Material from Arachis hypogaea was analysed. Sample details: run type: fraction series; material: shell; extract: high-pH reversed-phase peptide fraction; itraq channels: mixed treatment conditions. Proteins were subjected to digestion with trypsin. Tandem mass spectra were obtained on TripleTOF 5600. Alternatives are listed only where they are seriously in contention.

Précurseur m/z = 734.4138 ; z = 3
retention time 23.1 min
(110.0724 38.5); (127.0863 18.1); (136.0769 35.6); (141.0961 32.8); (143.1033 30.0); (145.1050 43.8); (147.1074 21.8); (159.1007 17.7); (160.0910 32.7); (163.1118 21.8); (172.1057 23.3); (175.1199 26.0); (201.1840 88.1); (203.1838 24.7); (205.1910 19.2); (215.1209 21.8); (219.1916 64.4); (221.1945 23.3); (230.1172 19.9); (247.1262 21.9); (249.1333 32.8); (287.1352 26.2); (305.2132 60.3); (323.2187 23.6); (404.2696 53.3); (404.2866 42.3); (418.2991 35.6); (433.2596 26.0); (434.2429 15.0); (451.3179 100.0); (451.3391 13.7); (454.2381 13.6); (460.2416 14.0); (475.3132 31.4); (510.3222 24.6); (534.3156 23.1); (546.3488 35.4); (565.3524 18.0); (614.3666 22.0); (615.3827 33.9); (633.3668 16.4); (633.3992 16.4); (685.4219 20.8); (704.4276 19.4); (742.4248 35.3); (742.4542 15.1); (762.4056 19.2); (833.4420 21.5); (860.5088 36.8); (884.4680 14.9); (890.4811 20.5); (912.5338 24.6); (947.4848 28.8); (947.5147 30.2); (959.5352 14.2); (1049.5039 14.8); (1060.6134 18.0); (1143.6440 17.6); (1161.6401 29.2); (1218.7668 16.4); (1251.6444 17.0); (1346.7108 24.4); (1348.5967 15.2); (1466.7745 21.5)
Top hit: (itraq8)-VAASEAGGITQGIGAYK(itraq8)
Probability correct: 99%
Chemical formula: C83[13C]14H161N25[15N]2O30
Calculated monoisotopic mass: 2200.2313 Da
Cleavages seen: 13 of 16
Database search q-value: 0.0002
Measured neutral mass: 2200.220 Da
Residues the ladder does not order: E5-G7, A15-Y16
Peak assignments: {"immonium Y": 136.0769, "internal TQG": 287.1352, "intact tag": 305.2132, "b1": 404.2866, "y1": 451.3179, "b2": 475.3132, "b3": 546.3488, "b4-H2O": 615.3827, "b4": 633.3992, "y3": 685.4219, "y4": 742.4542, "b7": 890.4811, "y6": 912.5338, "b8": 947.5147, "b9": 1060.6134, "b10-H2O": 1143.6440, "b10": 1161.6401, "b12": 1346.7108}